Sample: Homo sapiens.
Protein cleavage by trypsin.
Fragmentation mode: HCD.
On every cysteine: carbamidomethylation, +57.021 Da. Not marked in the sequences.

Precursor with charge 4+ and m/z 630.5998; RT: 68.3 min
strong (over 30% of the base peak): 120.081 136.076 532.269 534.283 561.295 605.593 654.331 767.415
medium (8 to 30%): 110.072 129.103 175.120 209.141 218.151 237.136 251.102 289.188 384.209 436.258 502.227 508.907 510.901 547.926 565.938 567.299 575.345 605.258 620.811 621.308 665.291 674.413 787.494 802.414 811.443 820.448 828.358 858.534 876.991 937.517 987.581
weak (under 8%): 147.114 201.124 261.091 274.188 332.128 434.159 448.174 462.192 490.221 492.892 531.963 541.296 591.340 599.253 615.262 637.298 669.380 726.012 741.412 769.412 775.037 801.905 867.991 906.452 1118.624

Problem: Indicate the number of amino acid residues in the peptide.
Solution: Residues: 24.

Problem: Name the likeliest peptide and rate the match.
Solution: HVFKDKVVLDVGSGTGILSMFAAK
P(correct): 99%

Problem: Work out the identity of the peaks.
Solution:
  147.114 y1
  218.151 y2
  289.188 y3
  436.258 y4
  567.299 y5
  654.331 y6
  767.415 y7
  937.517 y9
  237.136 b2
  384.209 b3
  591.340 b10++
  669.380 b12++
  741.412 b14++
  820.448 b16++
  876.991 b17++
  129.103 y1-H2O
  201.124 y2-NH3
  637.298 y6-NH3
  811.443 b16-H2O++
  867.991 b17-H2O++
  209.141 a2
  110.072 imm(H)
  120.081 imm(F)

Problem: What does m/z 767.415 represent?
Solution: The m/z 767.415 peak is y7, meaning the last 7 residues (LSMFAAK), charge 1+.

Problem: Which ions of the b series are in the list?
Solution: b2, b3, b10, b12, b14, b16 and b17.

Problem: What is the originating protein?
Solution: Protein arginine N-methyltransferase 8 (PRMT8, Q9NR22), residues 108 to 131.